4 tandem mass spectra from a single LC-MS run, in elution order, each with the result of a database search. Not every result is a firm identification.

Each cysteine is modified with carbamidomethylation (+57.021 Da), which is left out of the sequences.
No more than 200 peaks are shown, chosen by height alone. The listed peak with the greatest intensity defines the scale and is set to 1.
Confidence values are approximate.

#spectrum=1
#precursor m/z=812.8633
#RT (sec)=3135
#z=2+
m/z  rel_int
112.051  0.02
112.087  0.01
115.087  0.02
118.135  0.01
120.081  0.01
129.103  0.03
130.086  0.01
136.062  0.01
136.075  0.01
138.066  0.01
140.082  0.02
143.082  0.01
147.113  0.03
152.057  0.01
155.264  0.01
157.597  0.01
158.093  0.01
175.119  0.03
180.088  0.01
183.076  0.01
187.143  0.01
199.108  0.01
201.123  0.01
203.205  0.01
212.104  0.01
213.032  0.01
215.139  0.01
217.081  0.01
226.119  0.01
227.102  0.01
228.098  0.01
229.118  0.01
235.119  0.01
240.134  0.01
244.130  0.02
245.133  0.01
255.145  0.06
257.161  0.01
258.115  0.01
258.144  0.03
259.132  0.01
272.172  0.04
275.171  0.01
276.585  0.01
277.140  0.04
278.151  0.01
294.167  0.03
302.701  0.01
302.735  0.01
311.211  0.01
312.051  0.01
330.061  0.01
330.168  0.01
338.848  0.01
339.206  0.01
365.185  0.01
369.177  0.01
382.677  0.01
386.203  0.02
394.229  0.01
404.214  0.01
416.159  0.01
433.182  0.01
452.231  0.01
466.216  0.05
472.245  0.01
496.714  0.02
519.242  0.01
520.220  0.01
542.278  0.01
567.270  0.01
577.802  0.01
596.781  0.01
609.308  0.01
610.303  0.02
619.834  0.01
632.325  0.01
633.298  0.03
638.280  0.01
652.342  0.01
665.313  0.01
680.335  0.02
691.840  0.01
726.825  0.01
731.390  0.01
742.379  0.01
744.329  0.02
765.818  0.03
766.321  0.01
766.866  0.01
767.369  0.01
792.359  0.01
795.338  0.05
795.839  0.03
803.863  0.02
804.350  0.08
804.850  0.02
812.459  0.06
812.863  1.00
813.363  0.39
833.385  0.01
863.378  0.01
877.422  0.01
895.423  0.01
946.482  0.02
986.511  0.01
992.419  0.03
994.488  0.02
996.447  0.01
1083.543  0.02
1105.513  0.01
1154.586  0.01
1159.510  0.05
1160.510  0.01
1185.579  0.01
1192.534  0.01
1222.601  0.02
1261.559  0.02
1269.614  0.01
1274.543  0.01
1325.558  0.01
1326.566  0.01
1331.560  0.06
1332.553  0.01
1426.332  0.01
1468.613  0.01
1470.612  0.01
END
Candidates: unknown

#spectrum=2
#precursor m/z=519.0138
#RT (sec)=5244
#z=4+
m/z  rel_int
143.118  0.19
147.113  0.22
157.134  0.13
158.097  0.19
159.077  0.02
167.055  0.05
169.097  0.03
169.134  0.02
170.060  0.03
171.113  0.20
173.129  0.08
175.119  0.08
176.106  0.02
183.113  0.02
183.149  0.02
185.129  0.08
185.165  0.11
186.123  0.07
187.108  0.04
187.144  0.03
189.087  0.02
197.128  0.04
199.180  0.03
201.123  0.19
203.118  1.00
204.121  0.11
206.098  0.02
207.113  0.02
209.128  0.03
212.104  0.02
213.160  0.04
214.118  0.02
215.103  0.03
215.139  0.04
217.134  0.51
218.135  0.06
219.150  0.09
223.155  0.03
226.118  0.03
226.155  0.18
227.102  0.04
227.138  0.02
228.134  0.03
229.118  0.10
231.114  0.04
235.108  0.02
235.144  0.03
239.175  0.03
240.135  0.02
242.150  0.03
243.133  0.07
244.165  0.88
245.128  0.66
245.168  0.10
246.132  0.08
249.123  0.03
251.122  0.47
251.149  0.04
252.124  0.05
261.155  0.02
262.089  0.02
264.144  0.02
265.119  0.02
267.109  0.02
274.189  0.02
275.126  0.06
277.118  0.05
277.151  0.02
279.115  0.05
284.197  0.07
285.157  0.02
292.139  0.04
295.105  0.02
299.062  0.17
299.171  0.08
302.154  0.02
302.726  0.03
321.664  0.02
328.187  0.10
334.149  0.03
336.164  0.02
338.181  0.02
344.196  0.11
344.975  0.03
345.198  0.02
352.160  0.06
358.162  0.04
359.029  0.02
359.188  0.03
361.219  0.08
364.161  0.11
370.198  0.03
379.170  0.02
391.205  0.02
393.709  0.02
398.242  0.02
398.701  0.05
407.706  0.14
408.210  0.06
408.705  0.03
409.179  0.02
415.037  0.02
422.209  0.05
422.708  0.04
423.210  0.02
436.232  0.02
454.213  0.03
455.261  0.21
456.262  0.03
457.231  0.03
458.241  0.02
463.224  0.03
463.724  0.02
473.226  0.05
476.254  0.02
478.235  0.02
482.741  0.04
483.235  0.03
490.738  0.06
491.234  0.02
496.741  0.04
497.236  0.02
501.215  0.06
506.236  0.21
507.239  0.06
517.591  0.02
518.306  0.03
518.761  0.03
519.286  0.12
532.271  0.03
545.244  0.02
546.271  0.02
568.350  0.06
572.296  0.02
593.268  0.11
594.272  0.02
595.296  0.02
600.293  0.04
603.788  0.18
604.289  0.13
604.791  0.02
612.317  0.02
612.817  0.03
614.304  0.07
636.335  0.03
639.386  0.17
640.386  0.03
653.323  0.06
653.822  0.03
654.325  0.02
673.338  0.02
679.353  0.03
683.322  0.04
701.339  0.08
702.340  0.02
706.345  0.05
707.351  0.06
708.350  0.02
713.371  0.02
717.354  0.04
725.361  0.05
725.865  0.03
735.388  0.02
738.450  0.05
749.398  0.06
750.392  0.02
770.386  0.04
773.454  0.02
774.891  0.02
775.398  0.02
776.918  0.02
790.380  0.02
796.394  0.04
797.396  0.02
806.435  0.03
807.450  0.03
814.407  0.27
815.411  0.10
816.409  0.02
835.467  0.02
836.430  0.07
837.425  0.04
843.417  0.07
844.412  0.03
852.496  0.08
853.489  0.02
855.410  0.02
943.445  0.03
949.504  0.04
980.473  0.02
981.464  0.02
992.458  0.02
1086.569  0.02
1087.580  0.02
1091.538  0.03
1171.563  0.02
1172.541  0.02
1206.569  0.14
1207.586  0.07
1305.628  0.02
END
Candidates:
#1 FMPFVPEHHLSPGHVDPK isolated at M+2 [fairly high]
Modifications: none
Calculated mass: 2070.0146 Da
Assigned peaks: [(147.113, "y1"), (226.155, "y2-H2O"), (227.138, "y2-NH3"), (244.165, "y2"), (245.168, "y2 isotope"), (251.122, "a2"), (252.124, "a2 isotope"), (279.115, "b2"), (358.162, "b3-H2O"), (359.188, "y3"), (612.317, "y11++"), (612.817, "y11++ isotope"), (701.339, "b6-H2O"), (702.340, "b6-H2O isotope"), (725.361, "y13++"), (725.865, "y13++ isotope"), (749.398, "y7"), (774.891, "y14++"), (775.398, "y14++ isotope"), (836.430, "y8"), (949.504, "y9"), (1086.569, "y10"), (1087.580, "y10 isotope")]

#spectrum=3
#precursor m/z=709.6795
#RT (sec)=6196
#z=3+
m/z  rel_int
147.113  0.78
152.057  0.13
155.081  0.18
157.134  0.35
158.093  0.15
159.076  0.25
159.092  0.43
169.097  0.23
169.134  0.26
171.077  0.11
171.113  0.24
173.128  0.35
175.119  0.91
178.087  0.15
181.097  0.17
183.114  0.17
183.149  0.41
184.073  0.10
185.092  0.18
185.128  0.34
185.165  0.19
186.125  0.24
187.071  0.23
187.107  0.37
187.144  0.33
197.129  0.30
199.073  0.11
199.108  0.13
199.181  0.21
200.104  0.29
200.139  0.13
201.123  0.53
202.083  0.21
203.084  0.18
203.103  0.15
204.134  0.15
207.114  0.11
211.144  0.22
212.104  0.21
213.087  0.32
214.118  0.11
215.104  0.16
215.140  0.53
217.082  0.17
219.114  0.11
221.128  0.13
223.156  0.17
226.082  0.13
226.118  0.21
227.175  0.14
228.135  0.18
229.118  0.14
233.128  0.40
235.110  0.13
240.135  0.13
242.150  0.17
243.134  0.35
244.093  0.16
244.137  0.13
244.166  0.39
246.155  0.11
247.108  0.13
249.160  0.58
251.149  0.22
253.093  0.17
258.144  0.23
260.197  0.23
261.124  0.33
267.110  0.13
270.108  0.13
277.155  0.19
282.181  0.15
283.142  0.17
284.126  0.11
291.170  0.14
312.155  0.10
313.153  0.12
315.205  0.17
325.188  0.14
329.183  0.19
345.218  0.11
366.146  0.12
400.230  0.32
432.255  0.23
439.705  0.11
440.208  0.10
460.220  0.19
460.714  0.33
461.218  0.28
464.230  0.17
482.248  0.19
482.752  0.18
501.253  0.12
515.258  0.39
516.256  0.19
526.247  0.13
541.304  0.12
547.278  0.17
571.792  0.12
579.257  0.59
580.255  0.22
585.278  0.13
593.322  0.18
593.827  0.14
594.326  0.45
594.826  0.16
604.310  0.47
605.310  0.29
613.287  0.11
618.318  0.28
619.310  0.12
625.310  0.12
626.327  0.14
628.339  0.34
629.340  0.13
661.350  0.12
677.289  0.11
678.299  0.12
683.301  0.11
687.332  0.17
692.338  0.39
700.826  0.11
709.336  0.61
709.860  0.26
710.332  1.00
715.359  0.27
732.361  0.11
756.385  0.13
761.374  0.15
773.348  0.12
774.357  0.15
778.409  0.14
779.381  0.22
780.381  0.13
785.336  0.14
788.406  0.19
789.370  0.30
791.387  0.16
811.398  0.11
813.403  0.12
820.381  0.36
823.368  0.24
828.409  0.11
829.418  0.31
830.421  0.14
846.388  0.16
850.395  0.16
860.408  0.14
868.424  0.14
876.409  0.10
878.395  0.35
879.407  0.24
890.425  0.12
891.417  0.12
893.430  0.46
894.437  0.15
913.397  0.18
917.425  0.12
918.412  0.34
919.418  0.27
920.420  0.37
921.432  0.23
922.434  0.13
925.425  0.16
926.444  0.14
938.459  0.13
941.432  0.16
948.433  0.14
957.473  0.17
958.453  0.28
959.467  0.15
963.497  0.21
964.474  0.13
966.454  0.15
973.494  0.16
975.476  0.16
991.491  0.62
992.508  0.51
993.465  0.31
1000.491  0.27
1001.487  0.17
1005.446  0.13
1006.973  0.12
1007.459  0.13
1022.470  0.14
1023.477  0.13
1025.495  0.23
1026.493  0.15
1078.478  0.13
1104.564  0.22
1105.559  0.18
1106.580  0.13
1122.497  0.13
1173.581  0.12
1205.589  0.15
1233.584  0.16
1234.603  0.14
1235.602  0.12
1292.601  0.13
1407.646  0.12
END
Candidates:
#1 IYDDRQSLLENSIDM[+15.9949]AAR isolated at M+1 [high]
Modifications: oxidation on M15
Calculated mass: 2125.0110 Da
Assigned peaks: [(158.093, "y1-NH3"), (175.119, "y1"), (246.155, "y2"), (249.160, "a2"), (277.155, "b2"), (400.230, "y4-CH4SO"), (439.705, "b7++"), (440.208, "b7++ isotope"), (464.230, "y4"), (515.258, "y5-CH4SO"), (579.257, "y5"), (580.255, "y5 isotope"), (628.339, "y6-CH4SO"), (629.340, "y6-CH4SO isotope"), (692.338, "y6"), (732.361, "y13++"), (761.374, "y7-H2O"), (773.348, "b6-H2O"), (774.357, "b6-NH3"), (779.381, "y7"), (780.381, "y7 isotope"), (829.418, "y8-CH4SO"), (830.421, "y8-CH4SO isotope"), (860.408, "b7-H2O"), (878.395, "b7"), (879.407, "b7 isotope"), (893.430, "y8"), (894.437, "y8 isotope"), (925.425, "y16++"), (963.497, "a8"), (973.494, "b8-H2O"), (991.491, "b8"), (1005.446, "y9-NH3"), (1006.973, "y17++"), (1022.470, "y9"), (1023.477, "y9 isotope"), (1104.564, "b9"), (1105.559, "b9 isotope")]

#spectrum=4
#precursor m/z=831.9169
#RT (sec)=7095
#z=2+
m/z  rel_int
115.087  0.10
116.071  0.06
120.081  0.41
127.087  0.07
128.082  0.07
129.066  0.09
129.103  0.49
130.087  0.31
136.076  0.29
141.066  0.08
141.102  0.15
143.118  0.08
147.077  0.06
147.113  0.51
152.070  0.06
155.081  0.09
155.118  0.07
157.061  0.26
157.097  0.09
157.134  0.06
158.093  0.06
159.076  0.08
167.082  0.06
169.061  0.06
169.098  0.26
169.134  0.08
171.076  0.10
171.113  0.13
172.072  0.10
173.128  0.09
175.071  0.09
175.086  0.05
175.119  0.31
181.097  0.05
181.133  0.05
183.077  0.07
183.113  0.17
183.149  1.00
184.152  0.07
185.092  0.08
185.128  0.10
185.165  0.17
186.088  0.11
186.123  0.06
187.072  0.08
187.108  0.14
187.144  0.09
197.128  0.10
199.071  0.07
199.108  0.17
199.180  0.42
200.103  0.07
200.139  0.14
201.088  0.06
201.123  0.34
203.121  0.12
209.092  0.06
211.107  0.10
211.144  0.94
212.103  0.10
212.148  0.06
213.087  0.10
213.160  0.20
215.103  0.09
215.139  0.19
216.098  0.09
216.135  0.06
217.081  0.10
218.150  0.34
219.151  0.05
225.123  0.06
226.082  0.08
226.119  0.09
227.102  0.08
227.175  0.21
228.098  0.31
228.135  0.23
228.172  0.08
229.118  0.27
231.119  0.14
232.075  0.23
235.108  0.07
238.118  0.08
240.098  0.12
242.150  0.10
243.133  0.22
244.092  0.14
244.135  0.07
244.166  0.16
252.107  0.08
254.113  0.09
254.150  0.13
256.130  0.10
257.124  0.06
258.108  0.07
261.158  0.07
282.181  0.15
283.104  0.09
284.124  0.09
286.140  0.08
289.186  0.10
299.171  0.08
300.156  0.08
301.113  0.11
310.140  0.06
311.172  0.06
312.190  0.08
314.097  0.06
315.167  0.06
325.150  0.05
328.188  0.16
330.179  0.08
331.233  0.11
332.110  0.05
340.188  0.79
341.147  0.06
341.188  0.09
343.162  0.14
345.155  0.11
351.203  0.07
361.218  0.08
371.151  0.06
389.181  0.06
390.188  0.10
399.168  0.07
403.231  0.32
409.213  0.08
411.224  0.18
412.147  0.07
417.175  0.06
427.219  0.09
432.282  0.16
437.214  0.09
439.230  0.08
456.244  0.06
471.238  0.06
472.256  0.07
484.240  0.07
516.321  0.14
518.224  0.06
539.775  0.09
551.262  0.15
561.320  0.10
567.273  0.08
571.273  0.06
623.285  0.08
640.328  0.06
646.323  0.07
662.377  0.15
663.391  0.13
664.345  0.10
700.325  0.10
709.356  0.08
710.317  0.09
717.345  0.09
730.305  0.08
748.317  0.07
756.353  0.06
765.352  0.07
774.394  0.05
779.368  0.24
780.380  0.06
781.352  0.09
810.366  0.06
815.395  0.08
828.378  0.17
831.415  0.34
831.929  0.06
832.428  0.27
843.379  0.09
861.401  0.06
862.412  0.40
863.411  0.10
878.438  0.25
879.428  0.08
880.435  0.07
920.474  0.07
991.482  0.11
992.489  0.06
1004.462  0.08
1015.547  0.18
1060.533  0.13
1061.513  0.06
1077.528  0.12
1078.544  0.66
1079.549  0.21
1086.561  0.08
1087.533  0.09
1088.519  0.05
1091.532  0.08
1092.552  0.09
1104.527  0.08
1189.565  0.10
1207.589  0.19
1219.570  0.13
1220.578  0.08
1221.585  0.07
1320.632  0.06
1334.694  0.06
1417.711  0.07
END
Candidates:
#1 SSAPLEPTW[+31.9898]TETLAK [fairly high]
Modifications: dioxidation on W9
Calculated mass: 1661.8148 Da
Assigned peaks: [(129.103, "y1-H2O"), (130.087, "y1-NH3"), (147.077, "a2"), (147.113, "y1"), (157.061, "b2-H2O"), (175.071, "b2"), (200.139, "y2-H2O"), (201.123, "y2-NH3"), (218.150, "y2"), (219.151, "y2 isotope"), (228.098, "b3-H2O"), (238.118, "int(SAP-H2O)"), (256.130, "int(SAP)"), (282.181, "int(APL)"), (315.167, "a4"), (325.150, "b4-H2O"), (331.233, "y3"), (340.188, "int(PLE)"), (343.162, "b4"), (399.168, "int(PTW[+31.9898]-H2O)"), (411.224, "int(APLE)"), (417.175, "int(PTW[+31.9898])"), (432.282, "y4"), (456.244, "b5"), (518.224, "int(PTW[+31.9898]T)"), (539.775, "y9++"), (561.320, "y5"), (567.273, "b6-H2O"), (662.377, "y6"), (709.356, "y12++"), (748.317, "int(PTW[+31.9898]TET)"), (756.353, "int(PLEPTW[+31.9898])"), (1060.533, "y9-H2O"), (1061.513, "y9-NH3"), (1078.544, "y9"), (1079.549, "y9 isotope"), (1189.565, "y10-H2O"), (1207.589, "y10"), (1417.711, "y12")]

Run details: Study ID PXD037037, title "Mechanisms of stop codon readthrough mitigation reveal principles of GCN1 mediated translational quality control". The study's record names Caenorhabditis elegans and Homo sapiens. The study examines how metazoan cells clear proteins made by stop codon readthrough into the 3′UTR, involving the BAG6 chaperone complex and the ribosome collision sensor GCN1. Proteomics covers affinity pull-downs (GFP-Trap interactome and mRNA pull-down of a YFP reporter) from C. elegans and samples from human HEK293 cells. Enzymatic digestion was performed using trypsin. The fragmentation method was HCD, and the measurements were made on Q Exactive HF.